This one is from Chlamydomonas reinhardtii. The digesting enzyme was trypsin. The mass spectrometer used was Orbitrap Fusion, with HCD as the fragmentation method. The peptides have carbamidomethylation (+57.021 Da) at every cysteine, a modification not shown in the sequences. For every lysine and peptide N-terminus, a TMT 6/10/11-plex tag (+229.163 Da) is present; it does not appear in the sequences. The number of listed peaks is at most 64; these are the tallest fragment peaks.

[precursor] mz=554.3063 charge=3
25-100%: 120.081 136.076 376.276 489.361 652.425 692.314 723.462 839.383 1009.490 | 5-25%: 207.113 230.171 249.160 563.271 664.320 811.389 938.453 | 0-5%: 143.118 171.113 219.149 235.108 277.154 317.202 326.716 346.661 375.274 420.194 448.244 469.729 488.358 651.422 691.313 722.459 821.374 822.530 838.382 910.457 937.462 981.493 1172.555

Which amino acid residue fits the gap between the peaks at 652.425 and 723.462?
The match is alanine (A): gap 71.037, residue mass 71.037.

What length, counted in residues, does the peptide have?
Residue count: 10.

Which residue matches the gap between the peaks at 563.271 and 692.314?
The gap equals 129.043 and corresponds to glutamate (E), which has a residue mass of 129.043.

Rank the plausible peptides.
1. SMDEFVAYLK [99%]

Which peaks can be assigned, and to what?
immonium F 120.081; immonium Y 136.076; int. VA-CO 143.118; int. VA 171.113; int. AY-CO 207.113; cleaved tag 230.171; int. AY 235.108; int. YL-CO 249.160; int. YL 277.154; b1 317.202; y3 2+ 326.716; y1 376.276; b2 448.244; y2 489.361; b3 563.271; y3 652.425; a4 664.320; b4 692.314; y4 723.462; a5 811.389; b5-H2O 821.374; y5 822.530; b5 839.383; a6 910.457; b6 938.453; a7 981.493; b7 1009.490; b8 1172.555

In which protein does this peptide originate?
Uncharacterized protein (CHLRE_01g010400v5, A8HP72), residues 146 to 155.

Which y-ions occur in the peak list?
y1, y2, y3, y4 and y5.

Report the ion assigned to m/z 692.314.
The peak at m/z 692.314 is b4: the first 4 residues (SMDE), charge 1+.